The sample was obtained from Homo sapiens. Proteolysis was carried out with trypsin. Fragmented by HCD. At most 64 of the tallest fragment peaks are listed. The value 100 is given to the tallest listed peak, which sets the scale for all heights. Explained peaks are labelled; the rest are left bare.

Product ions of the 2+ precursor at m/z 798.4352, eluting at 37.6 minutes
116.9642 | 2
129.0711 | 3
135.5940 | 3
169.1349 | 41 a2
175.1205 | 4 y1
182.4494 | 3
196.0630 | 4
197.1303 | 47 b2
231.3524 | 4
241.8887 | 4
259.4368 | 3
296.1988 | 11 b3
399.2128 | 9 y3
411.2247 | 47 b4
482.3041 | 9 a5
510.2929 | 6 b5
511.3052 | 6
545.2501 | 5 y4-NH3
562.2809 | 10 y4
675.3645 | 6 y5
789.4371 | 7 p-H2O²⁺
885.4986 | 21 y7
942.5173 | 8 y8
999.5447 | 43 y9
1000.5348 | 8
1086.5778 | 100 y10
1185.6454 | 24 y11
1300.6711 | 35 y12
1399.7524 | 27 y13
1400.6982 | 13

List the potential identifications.
PVVN(+0.98)VSGGPLLYSHR, confident

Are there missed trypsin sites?
Missed sites: 0.